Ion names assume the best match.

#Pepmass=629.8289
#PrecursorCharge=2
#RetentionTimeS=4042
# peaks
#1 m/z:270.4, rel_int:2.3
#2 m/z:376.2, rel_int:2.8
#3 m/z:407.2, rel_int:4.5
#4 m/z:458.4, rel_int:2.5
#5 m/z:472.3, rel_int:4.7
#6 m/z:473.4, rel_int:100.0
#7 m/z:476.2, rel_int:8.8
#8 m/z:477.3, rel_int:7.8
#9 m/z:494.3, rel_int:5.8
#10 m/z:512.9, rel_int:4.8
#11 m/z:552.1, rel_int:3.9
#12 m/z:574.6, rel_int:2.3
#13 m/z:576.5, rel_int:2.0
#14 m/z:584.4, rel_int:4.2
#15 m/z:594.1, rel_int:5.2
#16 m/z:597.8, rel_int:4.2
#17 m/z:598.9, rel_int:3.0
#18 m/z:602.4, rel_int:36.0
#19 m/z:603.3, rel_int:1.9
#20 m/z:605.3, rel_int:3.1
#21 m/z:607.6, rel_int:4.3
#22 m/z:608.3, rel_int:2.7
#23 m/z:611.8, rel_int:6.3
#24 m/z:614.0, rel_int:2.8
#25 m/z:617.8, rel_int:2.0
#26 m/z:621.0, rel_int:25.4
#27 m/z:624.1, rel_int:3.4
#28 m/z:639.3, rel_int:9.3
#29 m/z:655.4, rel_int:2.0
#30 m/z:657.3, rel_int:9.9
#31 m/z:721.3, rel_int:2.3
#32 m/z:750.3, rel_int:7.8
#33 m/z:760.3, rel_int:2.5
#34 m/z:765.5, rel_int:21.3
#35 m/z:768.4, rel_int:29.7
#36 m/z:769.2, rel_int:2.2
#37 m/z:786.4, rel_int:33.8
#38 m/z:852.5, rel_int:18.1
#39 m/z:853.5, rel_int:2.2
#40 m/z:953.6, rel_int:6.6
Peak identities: 376.2 -> y1; 473.4 -> y2; 602.4 -> y3; 765.5 -> y4; 852.5 -> y5; 953.6 -> y6; 512.9 -> y7^2; 407.2 -> b4; 494.3 -> b5; 657.3 -> b6; 786.4 -> b7; 584.4 -> y3-18; 476.2 -> b5-18; 639.3 -> b6-18; 768.4 -> b7-18; 621.0 -> parent-18^2; 603.3 -> y3 iso1; 853.5 -> y5 iso1
Assignment: SFATSYEPK[TMT6plex]
Assignment confidence: high, 99%
Elemental formula: C55[13C]4H88N11[15N]O18; Calculated mass: 1257.6444 Da; Error: -0.9 ppm; Matched intensity: 80%; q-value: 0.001; Organism: Mus musculus; Neutral mass: 1257.643 Da; Residues the ladder does not order: S1-F2

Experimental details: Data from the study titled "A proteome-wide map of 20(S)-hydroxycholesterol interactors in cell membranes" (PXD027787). Taxonomy: Mus musculus. Protease used: trypsin. Fragmentation used: CID. Low-resolution MS/MS; allow 0.5 m/z on fragment masses.